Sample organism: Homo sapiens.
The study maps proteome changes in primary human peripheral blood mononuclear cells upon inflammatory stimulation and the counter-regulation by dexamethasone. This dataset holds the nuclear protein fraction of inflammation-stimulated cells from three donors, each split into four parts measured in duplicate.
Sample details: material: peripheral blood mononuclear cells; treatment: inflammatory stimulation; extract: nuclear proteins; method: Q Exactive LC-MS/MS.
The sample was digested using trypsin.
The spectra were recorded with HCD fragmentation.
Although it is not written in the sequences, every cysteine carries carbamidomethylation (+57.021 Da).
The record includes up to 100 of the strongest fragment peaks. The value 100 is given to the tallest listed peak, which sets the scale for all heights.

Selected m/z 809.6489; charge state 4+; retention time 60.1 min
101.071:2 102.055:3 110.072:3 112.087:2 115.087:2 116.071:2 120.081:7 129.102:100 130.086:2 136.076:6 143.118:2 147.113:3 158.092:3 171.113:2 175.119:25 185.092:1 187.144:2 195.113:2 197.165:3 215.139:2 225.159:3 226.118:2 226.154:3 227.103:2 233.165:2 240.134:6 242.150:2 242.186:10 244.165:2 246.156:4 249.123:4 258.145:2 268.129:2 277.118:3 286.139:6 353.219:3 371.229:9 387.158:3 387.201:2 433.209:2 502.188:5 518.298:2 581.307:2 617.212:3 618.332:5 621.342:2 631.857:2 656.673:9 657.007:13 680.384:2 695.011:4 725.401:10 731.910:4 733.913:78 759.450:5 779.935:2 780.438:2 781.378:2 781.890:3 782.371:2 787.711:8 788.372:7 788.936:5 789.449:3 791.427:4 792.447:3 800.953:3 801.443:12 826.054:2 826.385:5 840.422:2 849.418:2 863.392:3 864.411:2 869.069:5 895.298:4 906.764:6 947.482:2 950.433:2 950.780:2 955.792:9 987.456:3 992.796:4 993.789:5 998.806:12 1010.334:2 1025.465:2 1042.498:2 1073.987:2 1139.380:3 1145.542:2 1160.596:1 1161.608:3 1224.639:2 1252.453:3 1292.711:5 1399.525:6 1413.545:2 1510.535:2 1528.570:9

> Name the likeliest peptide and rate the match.
LKEFLEDYDDDRDDPKYYRGSALQKR (very high, 99%)

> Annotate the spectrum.
y12++	733.91
y1	175.12
y16+++ M+1	657.01
y24+++	998.81
y12-NH3++	725.40
b2	242.19
b3	371.23
y16+++	656.67
y23+++	955.79
y19+++	787.71
immonium F	120.08
immonium Y	136.08
int KE-H2O	240.13
y22+++	906.76
b19+++	826.39
int DDDR	502.19
y15+++	618.33
y21+++	869.07
y7	759.45
y13++	791.43
int EF-CO	249.12
y17+++	695.01
int PK	226.15
immonium E	102.06
int EF	277.12
b2-NH3	225.16
y1-NH3	158.09
b3-H2O	353.22
y20+++	826.05
int KE	258.15
immonium Q	101.07
y10++	621.34
immonium R-NH3	112.09
y10-NH3	1224.64
b4	518.30
int LQ	242.15
y25++++	781.38
y14-NH3++	840.42